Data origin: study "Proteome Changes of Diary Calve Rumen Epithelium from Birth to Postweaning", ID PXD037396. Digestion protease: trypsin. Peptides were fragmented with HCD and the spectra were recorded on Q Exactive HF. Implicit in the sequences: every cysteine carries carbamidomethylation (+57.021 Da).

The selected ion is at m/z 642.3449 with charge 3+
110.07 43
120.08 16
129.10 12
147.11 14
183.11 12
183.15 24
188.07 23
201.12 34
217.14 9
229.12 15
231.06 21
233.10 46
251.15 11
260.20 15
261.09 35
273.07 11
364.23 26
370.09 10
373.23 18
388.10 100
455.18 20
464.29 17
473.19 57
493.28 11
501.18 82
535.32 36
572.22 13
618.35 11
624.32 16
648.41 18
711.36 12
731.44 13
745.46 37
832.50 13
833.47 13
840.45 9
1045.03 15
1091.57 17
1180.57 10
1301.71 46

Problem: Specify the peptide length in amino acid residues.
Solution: Number of residues: 18.

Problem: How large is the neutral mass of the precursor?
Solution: 1924.013 Da, which is the difference m/z − 1.00728 multiplied by 3.

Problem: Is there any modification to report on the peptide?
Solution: The answer is no.

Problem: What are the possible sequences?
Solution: MELLHPLGSDSPIAGFLK
Probability: 99%
Close rivals: none

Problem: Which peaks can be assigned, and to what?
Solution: 110.07 (Imm-H), 120.08 (Imm-F), 129.10 (y1-H2O), 147.11 (y1), 233.10 (a2), 251.15 (int(LH)), 260.20 (y2), 261.09 (b2), 364.23 (int(LLH)), 373.23 (y7^2), 464.29 (y4), 493.28 (int(ELLH)), 535.32 (y5), 624.32 (b5), 648.41 (y6), 745.46 (y7), 1091.57 (y11), 1180.57 (b11), 1301.71 (y13)

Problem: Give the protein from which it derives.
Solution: Methylmalonyl-CoA epimerase, mitochondrial (MCEE, Q2KIZ3), residues 95 to 112.